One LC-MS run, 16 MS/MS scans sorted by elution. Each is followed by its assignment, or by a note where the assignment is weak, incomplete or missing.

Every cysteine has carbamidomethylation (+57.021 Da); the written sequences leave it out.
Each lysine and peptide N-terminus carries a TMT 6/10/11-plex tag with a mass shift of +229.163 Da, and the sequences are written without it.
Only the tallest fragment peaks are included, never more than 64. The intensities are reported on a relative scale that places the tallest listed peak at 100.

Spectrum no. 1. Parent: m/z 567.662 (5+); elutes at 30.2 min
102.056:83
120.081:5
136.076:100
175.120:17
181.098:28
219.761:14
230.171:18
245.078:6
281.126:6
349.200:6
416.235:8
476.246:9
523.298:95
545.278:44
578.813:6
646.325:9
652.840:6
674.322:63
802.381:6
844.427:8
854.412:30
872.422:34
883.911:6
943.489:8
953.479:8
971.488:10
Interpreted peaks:
* 102.056 = immonium E
* 136.076 = immonium Y
* 175.120 = y1
* 230.171 = tag ion
* 245.078 = internal DE
* 349.200 = y7^3
* 416.235 = b2
* 476.246 = y4
* 523.298 = y7^2
* 545.278 = b3
* 578.813 = y8-H2O^2
* 646.325 = a4
* 674.322 = b4
* 844.427 = a6
* 854.412 = b6-H2O
* 872.422 = b6
* 943.489 = a7
* 953.479 = b7-H2O
* 971.488 = b7
Sequence: EGEEPTVYS[+79.9663]DDEEPKDETAR (0.65); EGEEPTVY[+79.9663]SDDEEPKDETAR (0.25)

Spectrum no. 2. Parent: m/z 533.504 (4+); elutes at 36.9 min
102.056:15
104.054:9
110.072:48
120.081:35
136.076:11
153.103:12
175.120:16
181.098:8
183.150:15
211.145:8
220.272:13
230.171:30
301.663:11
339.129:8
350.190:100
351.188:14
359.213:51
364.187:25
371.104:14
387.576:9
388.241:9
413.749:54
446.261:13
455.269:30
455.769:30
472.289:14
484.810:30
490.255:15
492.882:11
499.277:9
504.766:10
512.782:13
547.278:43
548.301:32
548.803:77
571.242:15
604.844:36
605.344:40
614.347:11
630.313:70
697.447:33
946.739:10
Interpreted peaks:
* 102.056 = immonium E
* 104.054 = immonium M
* 175.120 = y1
* 230.171 = tag ion
* 359.213 = b1
* 413.749 = y7^2
* 472.289 = y4
* 490.255 = b2
* 512.782 = y9-H3PO4^2
* 547.278 = b3
* 548.301 = y10-H3PO4^2
* 604.844 = y11-H3PO4^2
* 605.344 = y11-H3PO4^2 13C
* 630.313 = b4-H3PO4
Sequence: EMGT[+79.9663]PLADT[+79.9663]PTRPVTR (0.99)
PTMs: phosphorylation on T4 and phosphorylation on T9 | Intensity explained: 41% | Order not fixed by the main ion series: T4-T9, P10-R12, P13-T15

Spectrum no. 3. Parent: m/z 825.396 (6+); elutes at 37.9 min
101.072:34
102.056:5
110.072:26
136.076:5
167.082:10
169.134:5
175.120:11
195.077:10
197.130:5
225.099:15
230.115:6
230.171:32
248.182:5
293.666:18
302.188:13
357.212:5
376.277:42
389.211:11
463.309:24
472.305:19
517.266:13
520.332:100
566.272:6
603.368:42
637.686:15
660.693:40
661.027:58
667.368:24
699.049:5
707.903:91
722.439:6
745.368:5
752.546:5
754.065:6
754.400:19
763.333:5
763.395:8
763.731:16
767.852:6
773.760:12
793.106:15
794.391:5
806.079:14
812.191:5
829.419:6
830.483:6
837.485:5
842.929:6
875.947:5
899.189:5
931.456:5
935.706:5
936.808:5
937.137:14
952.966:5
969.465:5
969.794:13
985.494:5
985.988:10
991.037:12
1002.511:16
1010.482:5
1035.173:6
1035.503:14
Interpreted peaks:
* 101.072 = immonium Q
* 102.056 = immonium E
* 110.072 = immonium H
* 230.171 = tag ion
* 376.277 = y1
* 389.211 = y5-H2O^2
* 463.309 = y2
* 472.305 = b4^2
* 520.332 = y3
* 603.368 = y4-CH4SO
* 637.686 = b14^3
* 667.368 = y4
* 707.903 = b9^2
* 763.395 = b17^3
* 763.731 = b17^3 13C
* 767.852 = y12-NH3^2
* 806.079 = b18^3
* 969.465 = b22^3
* 969.794 = b22^3 13C
Sequence: NIEKPTGTDPAGRDS[+79.9663]PIQSCQDLT[+79.9663]PVSHSQSETQM[+15.9949]GSK (0.15); NIEKPTGTDPAGRDS[+79.9663]PIQSCQDLTPVSHSQSET[+79.9663]QM[+15.9949]GSK (0.05); NIEKPTGTDPAGRDS[+79.9663]PIQSCQDLTPVSHS[+79.9663]QSETQM[+15.9949]GSK (0.05); NIEKPTGTDPAGRDS[+79.9663]PIQSCQDLTPVSHSQS[+79.9663]ETQM[+15.9949]GSK (0.05)

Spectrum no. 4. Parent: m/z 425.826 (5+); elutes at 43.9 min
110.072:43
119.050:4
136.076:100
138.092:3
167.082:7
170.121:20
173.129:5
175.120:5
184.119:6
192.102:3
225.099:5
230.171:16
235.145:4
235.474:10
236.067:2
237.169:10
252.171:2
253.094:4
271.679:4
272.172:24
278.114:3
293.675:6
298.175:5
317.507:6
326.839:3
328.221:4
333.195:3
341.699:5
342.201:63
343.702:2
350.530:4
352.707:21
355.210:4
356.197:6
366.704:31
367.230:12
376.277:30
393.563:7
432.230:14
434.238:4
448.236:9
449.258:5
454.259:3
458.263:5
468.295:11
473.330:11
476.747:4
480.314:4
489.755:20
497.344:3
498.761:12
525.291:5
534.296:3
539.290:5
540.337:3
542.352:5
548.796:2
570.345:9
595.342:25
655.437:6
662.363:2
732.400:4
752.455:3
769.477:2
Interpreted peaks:
* 110.072 = immonium H
* 136.076 = immonium Y
* 184.119 = b1^2
* 225.099 = internal DH-CO
* 230.171 = tag ion
* 237.169 = y2^2
* 253.094 = internal DH
* 271.679 = y3-H3PO4^2
* 278.114 = internal YN
* 298.175 = b3^2
* 328.221 = y4-H3PO4^2
* 366.704 = b4^2
* 367.230 = b1
* 376.277 = y1
* 448.236 = b5^2
* 473.330 = y2
* 480.314 = b2
* 489.755 = b6-H2O^2
* 498.761 = b6^2
* 539.290 = b7-H2O^2
* 542.352 = y3-H3PO4
* 595.342 = b3
* 655.437 = y4-H3PO4
* 732.400 = b4
* 769.477 = y5-H3PO4
Sequence: HLDHYTVYNLS[+79.9663]PK (0.99)
PTMs: phosphorylation on S11 | Intensity explained: 56% | Order not fixed by the main ion series: V7-S11

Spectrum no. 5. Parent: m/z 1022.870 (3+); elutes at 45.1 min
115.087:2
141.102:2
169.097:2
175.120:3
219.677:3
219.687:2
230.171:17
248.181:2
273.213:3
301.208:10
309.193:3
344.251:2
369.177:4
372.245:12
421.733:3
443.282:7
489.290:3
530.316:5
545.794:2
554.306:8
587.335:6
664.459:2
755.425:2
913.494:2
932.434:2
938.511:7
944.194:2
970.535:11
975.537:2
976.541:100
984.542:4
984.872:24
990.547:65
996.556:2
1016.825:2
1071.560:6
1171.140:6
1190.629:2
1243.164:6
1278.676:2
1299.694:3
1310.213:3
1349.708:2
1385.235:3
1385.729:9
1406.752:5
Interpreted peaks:
* 175.120 = y1
* 230.171 = tag ion
* 273.213 = a1
* 301.208 = b1
* 344.251 = a2
* 372.245 = b2
* 443.282 = b3
* 530.316 = b4
* 545.794 = y9-NH3^2
* 554.306 = y9^2
* 587.335 = b5
* 755.425 = b7
* 913.494 = b9
* 1071.560 = b11
* 1190.629 = y10-H3PO4
* 1349.708 = b25^2
Sequence: AAASGPASASAPAAEILLT[+79.9663]PAREERPPR (0.90)
PTMs: phosphorylation on T19 | Intensity explained: 24% | Order not fixed by the main ion series: P6-A7, S8-A9, S10-A11, P12-T19, P20-R25

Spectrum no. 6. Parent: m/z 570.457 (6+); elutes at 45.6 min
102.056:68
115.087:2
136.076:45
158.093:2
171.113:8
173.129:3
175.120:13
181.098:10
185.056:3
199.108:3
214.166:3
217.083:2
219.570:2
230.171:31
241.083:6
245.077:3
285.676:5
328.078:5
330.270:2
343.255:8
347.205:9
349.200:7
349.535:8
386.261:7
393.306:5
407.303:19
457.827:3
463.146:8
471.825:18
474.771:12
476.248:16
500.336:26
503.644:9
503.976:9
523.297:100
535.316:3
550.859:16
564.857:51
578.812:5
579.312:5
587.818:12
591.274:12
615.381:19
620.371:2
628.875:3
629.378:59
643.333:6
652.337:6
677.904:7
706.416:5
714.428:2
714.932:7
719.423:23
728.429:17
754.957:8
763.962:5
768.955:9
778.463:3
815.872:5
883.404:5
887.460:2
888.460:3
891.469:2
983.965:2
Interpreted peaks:
* 102.056 = immonium E
* 136.076 = immonium Y
* 158.093 = y1-NH3
* 171.113 = internal PT-CO
* 175.120 = y1
* 181.098 = internal PT-H2O
* 199.108 = internal PT
* 217.083 = internal DE-CO
* 230.171 = tag ion
* 245.077 = internal DE
* 343.255 = b1
* 347.205 = y3
* 349.200 = y7^3
* 349.535 = y7^3 13C
* 407.303 = b3^2
* 471.825 = b4^2
* 474.771 = y6^2
* 476.248 = y4
* 500.336 = b5^2
* 523.297 = y7^2
* 564.857 = b6^2
* 578.812 = y8-H2O^2
* 579.312 = y8-H2O^2 13C
* 587.818 = y8^2
* 591.274 = y5
* 620.371 = b7-H2O^2
* 629.378 = b7^2
* 643.333 = y9-H2O^2
* 652.337 = y9^2
* 677.904 = b8^2
* 719.423 = b9-H2O^2
* 728.429 = b9^2
* 768.955 = b10-H2O^2
Sequence: LLKEGEEPTVY[+79.9663]SDDEEPKDETAR (0.50); LLKEGEEPTVYS[+79.9663]DDEEPKDETAR (0.35); LLKEGEEPT[+79.9663]VYSDDEEPKDETAR (0.15)

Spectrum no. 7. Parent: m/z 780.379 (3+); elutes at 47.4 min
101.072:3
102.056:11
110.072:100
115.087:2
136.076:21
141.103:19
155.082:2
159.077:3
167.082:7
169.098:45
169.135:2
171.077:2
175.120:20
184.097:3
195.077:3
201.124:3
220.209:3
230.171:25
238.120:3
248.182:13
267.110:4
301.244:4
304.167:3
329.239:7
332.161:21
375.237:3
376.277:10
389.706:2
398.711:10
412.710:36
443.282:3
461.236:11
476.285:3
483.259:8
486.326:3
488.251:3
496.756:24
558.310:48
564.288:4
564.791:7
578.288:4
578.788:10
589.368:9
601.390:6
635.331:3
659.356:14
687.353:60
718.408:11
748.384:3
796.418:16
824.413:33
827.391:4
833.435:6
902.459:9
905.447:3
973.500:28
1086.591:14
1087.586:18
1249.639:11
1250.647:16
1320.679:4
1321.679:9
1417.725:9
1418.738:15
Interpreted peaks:
* 102.056 = immonium E
* 110.072 = immonium H
* 136.076 = immonium Y
* 141.103 = internal PA-CO
* 169.098 = internal PA
* 175.120 = y1
* 201.124 = internal TV
* 230.171 = tag ion
* 267.110 = internal EH
* 301.244 = a1
* 329.239 = b1
* 332.161 = internal PAY
* 375.237 = y3
* 412.710 = b5^2
* 443.282 = b2
* 461.236 = b6^2
* 476.285 = y4
* 496.756 = b7^2
* 558.310 = b3
* 578.288 = b8^2
* 589.368 = y5
* 659.356 = a4
* 687.353 = b4
* 718.408 = y6
* 796.418 = a5
* 824.413 = b5
* 833.435 = y7
* 902.459 = y8-H3PO4
* 973.500 = y9-H3PO4
* 1086.591 = y10-H3PO4
* 1087.586 = y10-H3PO4 13C
* 1249.639 = y11-H3PO4
* 1250.647 = b9-H2O
* 1320.679 = y12-H3PO4
* 1321.679 = b10-H2O
* 1417.725 = y13-H3PO4
* 1418.738 = y13-H3PO4 13C
Sequence: VNDEHPAYLAS[+79.9663]DEITTVR (0.99)
PTMs: phosphorylation on S11 | Intensity explained: 85% | Order not fixed by the main ion series: L9-S11, T16-V17

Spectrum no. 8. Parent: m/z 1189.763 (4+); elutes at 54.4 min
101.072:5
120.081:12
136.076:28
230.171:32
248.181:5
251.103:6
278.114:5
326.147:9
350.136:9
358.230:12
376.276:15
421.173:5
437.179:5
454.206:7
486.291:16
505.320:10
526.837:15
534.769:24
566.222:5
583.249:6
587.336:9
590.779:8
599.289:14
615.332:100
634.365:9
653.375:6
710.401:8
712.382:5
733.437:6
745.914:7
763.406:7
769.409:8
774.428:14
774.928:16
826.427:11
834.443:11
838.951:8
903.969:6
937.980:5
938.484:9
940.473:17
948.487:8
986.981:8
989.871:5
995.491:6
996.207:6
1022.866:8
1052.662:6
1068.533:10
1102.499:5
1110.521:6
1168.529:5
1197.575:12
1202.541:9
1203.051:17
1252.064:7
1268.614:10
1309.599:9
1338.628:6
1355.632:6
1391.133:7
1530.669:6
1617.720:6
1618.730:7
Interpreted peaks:
* 101.072 = immonium Q
* 120.081 = immonium F
* 136.076 = immonium Y
* 230.171 = tag ion
* 278.114 = internal YN
* 326.147 = internal PGGN
* 350.136 = internal SFD
* 358.230 = b1
* 376.276 = y1
* 421.173 = internal ASFD
* 454.206 = internal PGGNQ
* 486.291 = b2
* 505.320 = y2
* 583.249 = internal PGGNQE
* 587.336 = a3
* 615.332 = b3
* 634.365 = y3
* 653.375 = y7^2
* 710.401 = y8^2
* 712.382 = b4
* 745.914 = y9^2
* 763.406 = y4
* 769.409 = b5
* 774.428 = y10^2
* 774.928 = y10^2 13C
* 826.427 = b6
* 834.443 = y5
* 838.951 = y11^2
* 937.980 = y13-H3PO4^2
* 938.484 = y13-H3PO4^2 13C
* 940.473 = b7
* 948.487 = y6
* 986.981 = y13^2
* 995.491 = y14-H3PO4^2
* 1068.533 = b8
* 1110.521 = y16-H3PO4^2
* 1197.575 = b9
* 1268.614 = b10
* 1338.628 = b11-NH3
* 1355.632 = b11
Sequence: QQEPGGNQEASFDYYNVS[+79.9663]DDDDS[+79.9663]EEGANKNAEEEK (0.40); QQEPGGNQEASFDYY[+79.9663]NVSDDDDS[+79.9663]EEGANKNAEEEK (0.30); QQEPGGNQEASFDY[+79.9663]YNVSDDDDS[+79.9663]EEGANKNAEEEK (0.25)

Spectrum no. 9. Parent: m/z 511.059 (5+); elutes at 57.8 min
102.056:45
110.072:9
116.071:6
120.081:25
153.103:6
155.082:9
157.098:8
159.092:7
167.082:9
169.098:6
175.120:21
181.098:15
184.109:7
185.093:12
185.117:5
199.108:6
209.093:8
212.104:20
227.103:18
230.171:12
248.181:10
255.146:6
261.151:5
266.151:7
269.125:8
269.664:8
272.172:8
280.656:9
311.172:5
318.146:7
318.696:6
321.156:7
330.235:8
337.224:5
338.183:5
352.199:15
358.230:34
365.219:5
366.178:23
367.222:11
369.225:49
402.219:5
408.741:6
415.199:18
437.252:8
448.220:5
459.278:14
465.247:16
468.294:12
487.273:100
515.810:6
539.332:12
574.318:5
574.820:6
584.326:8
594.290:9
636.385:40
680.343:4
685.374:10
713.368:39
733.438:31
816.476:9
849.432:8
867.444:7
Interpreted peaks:
* 102.056 = immonium E
* 120.081 = immonium F
* 155.082 = internal PG
* 157.098 = internal PS-CO
* 167.082 = internal PS-H2O
* 169.098 = internal PA
* 175.120 = y1
* 184.109 = internal PN-CO
* 185.093 = internal PS
* 185.117 = y3^2
* 199.108 = internal EP-CO
* 209.093 = internal EP-H2O
* 212.104 = internal PN
* 227.103 = internal EP
* 230.171 = tag ion
* 255.146 = y2-NH3
* 266.151 = internal PPA
* 269.125 = internal GPN
* 272.172 = y2
* 311.172 = internal PNV
* 318.696 = y6^2
* 330.235 = a1
* 352.199 = y3-NH3
* 358.230 = b1
* 365.219 = internal PPAV
* 366.178 = internal PGPN
* 367.222 = y7^2
* 369.225 = y3
* 408.741 = y8-H3PO4^2
* 459.278 = a2
* 465.247 = internal PGPNV
* 468.294 = y4
* 487.273 = b2
* 539.332 = y5
* 574.318 = y11-H3PO4^2
* 574.820 = y11-H3PO4^2 13C
* 584.326 = b3
* 594.290 = internal PGPNVE
* 636.385 = y6
* 685.374 = a4
* 713.368 = b4
* 733.438 = y7
* 816.476 = y8-H3PO4
* 849.432 = b6-H2O
* 867.444 = b6
Sequence: QEPEPGPNVEPSFT[+79.9663]PPAVPPR (0.98)
PTMs: phosphorylation on T14 | Intensity explained: 83% | Order not fixed by the main ion series: P5-G6, P7-T14

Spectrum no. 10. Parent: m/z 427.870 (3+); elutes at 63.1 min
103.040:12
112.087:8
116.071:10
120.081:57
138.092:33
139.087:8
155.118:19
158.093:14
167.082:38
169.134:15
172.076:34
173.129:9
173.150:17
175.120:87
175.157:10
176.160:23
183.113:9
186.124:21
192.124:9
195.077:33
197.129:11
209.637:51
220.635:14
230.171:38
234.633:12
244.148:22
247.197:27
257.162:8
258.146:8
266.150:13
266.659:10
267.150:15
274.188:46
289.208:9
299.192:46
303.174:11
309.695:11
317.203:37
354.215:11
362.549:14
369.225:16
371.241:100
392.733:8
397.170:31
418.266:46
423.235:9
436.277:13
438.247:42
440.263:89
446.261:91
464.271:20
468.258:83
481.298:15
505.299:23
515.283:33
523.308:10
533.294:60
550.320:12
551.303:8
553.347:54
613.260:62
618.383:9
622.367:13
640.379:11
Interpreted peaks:
* 112.087 = immonium R-NH3
* 120.081 = immonium F
* 158.093 = y1-NH3
* 169.134 = internal PV-CO
* 175.120 = y1
* 186.124 = y3^2
* 197.129 = internal PV
* 220.635 = y4-H3PO4^2
* 230.171 = tag ion
* 257.162 = y2-NH3
* 274.188 = y2
* 354.215 = y3-NH3
* 371.241 = y3
* 397.170 = b1
* 440.263 = y4-H3PO4
* 446.261 = b2-H3PO4
* 533.294 = b3-H3PO4
* 553.347 = y5-H3PO4
* 613.260 = b3-H2O
* 640.379 = y6-H3PO4
Sequence: S[+79.9663]FSIS[+79.9663]PVR (0.90); SFS[+79.9663]IS[+79.9663]PVR (0.10)
PTMs: phosphorylation on S1 and phosphorylation on S5 | Intensity explained: 48% | Order not fixed by the main ion series: F2-S5

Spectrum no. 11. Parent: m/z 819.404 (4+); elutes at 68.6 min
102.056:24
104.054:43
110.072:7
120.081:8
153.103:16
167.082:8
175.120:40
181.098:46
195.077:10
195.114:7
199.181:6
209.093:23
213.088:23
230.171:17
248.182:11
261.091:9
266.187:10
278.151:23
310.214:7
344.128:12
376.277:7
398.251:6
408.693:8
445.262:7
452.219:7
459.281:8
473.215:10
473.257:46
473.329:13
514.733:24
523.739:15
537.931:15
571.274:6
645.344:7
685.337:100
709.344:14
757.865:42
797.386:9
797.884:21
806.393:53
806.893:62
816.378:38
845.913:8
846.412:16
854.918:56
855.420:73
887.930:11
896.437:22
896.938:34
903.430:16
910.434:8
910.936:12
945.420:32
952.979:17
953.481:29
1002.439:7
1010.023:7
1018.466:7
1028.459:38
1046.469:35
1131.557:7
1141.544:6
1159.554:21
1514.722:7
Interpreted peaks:
* 102.056 = immonium E
* 104.054 = immonium M
* 175.120 = y1
* 195.114 = internal PP
* 213.088 = internal PD
* 230.171 = tag ion
* 261.091 = internal ME
* 344.128 = internal PDM
* 445.262 = a3
* 452.219 = y8^2
* 459.281 = y4
* 473.257 = b3
* 537.931 = y16^3
* 645.344 = y6
* 685.337 = b5
* 709.344 = y14^2
* 757.865 = y15^2
* 797.386 = y16-H2O^2
* 797.884 = y16-NH3^2
* 806.393 = y16^2
* 806.893 = y16^2 13C
* 816.378 = b6
* 845.913 = y17-H2O^2
* 846.412 = y17-NH3^2
* 854.918 = y17^2
* 855.420 = y17^2 13C
* 896.437 = y18-H3PO4^2
* 896.938 = y18-H3PO4^2 13C
* 903.430 = y8
* 945.420 = b7
* 952.979 = y19-H3PO4^2
* 953.481 = y19-H3PO4^2 13C
* 1018.466 = y9
* 1028.459 = b8-H2O
* 1046.469 = b8
* 1131.557 = a9
* 1141.544 = b9-H2O
* 1159.554 = b9
* 1514.722 = y15
Sequence: GGEPDMETLILT[+79.9663]PPPGTAGLDEEGEAGRR (0.99)
PTMs: phosphorylation on T12 | Intensity explained: 77% | Order not fixed by the main ion series: G1-E3, P4-D5, I10-T12, G16-L20, G24-E25, A26-R28

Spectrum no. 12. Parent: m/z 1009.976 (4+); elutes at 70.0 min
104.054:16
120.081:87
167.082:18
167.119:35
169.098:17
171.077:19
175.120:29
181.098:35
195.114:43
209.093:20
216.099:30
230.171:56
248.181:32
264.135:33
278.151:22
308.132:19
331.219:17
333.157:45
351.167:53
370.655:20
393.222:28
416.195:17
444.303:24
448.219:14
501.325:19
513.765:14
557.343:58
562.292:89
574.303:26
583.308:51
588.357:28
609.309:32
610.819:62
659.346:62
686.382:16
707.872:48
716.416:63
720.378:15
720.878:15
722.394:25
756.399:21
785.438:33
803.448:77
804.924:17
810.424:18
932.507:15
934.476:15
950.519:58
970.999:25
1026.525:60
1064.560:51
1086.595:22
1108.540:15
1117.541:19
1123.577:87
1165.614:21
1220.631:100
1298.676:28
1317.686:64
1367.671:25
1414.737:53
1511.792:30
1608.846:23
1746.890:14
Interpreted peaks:
* 104.054 = immonium M
* 120.081 = immonium F
* 167.119 = internal PP-CO
* 169.098 = internal PA
* 175.120 = y1
* 195.114 = internal PP
* 216.099 = internal SQ
* 230.171 = tag ion
* 331.219 = b1
* 444.303 = b2
* 501.325 = b3
* 513.765 = y9^2
* 557.343 = y5
* 562.292 = y10^2
* 588.357 = b4
* 610.819 = y11^2
* 659.346 = y12^2
* 686.382 = y6
* 707.872 = y13^2
* 716.416 = b5
* 756.399 = y14^2
* 785.438 = b6-H2O
* 803.448 = b6
* 804.924 = y15^2
* 932.507 = b7-H2O
* 950.519 = b7
* 1026.525 = y9
* 1064.560 = b8
* 1123.577 = y10
* 1165.614 = b9
* 1220.631 = y11
* 1317.686 = y12
* 1367.671 = b11
* 1414.737 = y13
* 1511.792 = y14
* 1608.846 = y15
Sequence: TLGSQSFNTSDSTMLT[+79.9663]PPSS[+79.9663]PPPPPPPNEEPATLR (0.30); TLGSQSFNTSDST[+79.9663]MLT[+79.9663]PPSSPPPPPPPNEEPATLR (0.10); TLGSQSFNTSDS[+79.9663]TMLT[+79.9663]PPSSPPPPPPPNEEPATLR (0.10); TLGSQSFNTSDST[+79.9663]MLTPPSS[+79.9663]PPPPPPPNEEPATLR (0.10)

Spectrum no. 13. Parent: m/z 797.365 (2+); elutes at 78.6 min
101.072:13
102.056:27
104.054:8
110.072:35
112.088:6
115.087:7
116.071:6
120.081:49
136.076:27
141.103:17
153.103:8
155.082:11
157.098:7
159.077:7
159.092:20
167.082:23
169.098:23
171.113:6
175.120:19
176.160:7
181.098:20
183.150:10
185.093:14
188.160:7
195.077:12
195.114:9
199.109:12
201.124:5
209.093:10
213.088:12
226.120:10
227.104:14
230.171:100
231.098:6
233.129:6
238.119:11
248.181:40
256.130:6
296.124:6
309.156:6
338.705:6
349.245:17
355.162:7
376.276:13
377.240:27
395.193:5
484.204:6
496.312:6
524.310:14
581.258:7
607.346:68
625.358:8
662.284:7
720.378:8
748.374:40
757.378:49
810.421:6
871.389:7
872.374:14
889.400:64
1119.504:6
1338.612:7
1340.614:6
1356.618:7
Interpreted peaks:
* 112.088 = immonium R-NH3
* 120.081 = immonium F
* 159.092 = immonium W
* 175.120 = y1
* 230.171 = tag ion
* 349.245 = a1
* 377.240 = b1
* 496.312 = a2
* 524.310 = b2
* 607.346 = b3-H3PO4
* 748.374 = p-H3PO4^2
* 871.389 = y7-H2O
* 872.374 = y7-NH3
* 889.400 = y7
* 1119.504 = y9-H3PO4
Sequence: FFT[+79.9663]PPSCWSR (0.90)
PTMs: phosphorylation on T3 | Intensity explained: 44% | Order not fixed by the main ion series: P4-S9

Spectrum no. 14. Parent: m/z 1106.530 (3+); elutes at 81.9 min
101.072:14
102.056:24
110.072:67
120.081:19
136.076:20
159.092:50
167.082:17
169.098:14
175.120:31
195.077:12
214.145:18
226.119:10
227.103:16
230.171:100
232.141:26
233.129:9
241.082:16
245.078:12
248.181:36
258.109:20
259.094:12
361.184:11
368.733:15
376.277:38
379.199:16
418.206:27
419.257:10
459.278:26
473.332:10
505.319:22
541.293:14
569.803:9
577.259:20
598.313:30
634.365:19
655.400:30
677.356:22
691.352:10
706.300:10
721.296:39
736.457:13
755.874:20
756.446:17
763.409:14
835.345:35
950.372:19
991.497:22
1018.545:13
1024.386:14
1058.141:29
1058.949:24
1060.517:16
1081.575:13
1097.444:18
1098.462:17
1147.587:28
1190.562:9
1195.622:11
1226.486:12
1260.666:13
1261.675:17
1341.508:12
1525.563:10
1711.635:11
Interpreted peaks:
* 101.072 = immonium Q
* 102.056 = immonium E
* 120.081 = immonium F
* 230.171 = tag ion
* 376.277 = y1
* 459.278 = b2
* 505.319 = y2
* 634.365 = y3
* 655.400 = b4
* 756.446 = b5
* 763.409 = y4
* 991.497 = y6
* 1018.545 = b7
* 1060.517 = y7-H3PO4
* 1147.587 = b8
* 1260.666 = b9
* 1261.675 = b9 13C
Sequence: TQPVTFDEIQEVEEEGVS[+79.9663]PMEEEK (0.99)
PTMs: phosphorylation on S18 | Intensity explained: 33% | Order not fixed by the main ion series: T1-Q2, P3-V4, F6-D7, Q10-S18, P19-M20

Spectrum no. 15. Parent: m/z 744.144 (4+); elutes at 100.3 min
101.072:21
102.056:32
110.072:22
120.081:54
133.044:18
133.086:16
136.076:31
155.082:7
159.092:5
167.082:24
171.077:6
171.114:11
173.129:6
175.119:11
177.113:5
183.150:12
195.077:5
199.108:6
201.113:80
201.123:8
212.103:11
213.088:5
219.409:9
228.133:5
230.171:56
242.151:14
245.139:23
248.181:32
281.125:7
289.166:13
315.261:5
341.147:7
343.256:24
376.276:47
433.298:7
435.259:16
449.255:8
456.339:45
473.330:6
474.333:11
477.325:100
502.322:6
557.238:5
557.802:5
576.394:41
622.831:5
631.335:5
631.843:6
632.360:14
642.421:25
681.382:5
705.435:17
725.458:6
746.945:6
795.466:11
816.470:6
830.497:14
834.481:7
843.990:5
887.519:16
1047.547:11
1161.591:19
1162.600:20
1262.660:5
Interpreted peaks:
* 101.072 = immonium Q
* 102.056 = immonium E
* 120.081 = immonium F
* 133.044 = immonium C(cam)
* 159.092 = immonium W
* 171.114 = internal GL
* 173.129 = internal VT-CO
* 201.123 = internal VT
* 212.103 = internal PN
* 228.133 = internal GGL
* 230.171 = tag ion
* 242.151 = internal LQ
* 315.261 = a1
* 341.147 = internal PNE
* 343.256 = b1
* 376.276 = y1
* 456.339 = b2
* 477.325 = y2
* 557.802 = y8-H3PO4^2
* 576.394 = y3
* 631.335 = y9-H3PO4^2
* 642.421 = b3
* 705.435 = y4
* 725.458 = b4-H2O
* 816.470 = y5-H2O
* 830.497 = b5
* 834.481 = y5
* 887.519 = b6
* 1047.547 = b7
* 1161.591 = b9
* 1162.600 = b9 13C
Sequence: IIWTSGCGGLQLVFS[+79.9663]PNEEVTK (0.99)
PTMs: phosphorylation on S15 | Intensity explained: 61% | Order not fixed by the main ion series: T4-S5, L10-N17

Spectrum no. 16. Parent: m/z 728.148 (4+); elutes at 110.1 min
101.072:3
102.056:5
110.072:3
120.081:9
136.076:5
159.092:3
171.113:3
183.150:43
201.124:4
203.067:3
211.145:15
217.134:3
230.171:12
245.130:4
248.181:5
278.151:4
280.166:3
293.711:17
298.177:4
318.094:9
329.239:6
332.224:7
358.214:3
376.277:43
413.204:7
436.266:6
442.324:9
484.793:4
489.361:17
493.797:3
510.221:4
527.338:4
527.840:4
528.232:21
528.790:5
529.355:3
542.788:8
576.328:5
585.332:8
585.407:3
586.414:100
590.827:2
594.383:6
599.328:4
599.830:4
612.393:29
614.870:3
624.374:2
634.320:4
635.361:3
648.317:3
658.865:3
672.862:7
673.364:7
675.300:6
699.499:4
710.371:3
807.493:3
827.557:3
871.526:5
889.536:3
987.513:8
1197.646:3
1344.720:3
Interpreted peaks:
* 120.081 = immonium F
* 171.113 = internal IG
* 183.150 = internal PI-CO
* 201.124 = internal IS
* 203.067 = internal SD
* 211.145 = internal PI
* 217.134 = internal FP-CO
* 230.171 = tag ion
* 245.130 = internal FP
* 280.166 = internal PIS-H2O
* 293.711 = y3^2
* 298.177 = internal PIS
* 318.094 = internal SDD
* 329.239 = b1
* 358.214 = internal PIF
* 376.277 = y1
* 413.204 = internal PISD
* 442.324 = b2
* 489.361 = y2
* 528.232 = internal PISDD
* 529.355 = b3
* 586.414 = y3
* 612.393 = b4-H3PO4
* 699.499 = y4
* 710.371 = b4
* 827.557 = y6
* 987.513 = b7-H3PO4
* 1197.646 = b9-H3PO4
* 1344.720 = b10-H3PO4
Sequence: VIST[+79.9663]PPT[+79.9663]PIFPISDDIGAIPIK (0.98)
PTMs: phosphorylation on T4 and phosphorylation on T7 | Intensity explained: 72% | Order not fixed by the main ion series: P5-I16, G17-A18

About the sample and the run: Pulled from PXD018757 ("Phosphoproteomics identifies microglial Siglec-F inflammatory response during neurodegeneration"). This sample is of Mus musculus origin. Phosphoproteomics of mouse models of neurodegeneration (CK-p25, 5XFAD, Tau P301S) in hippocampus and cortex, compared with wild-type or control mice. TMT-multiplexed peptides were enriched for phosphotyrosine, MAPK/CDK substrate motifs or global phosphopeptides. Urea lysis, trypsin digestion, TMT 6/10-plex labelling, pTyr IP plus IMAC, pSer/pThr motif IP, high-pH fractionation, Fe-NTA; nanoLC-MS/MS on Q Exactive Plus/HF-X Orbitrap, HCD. Conditions of this sample: method: TMT labelled, phosphopeptide enrichment, LC-MS/MS. The digesting enzyme was trypsin. Peptide fragmentation: HCD.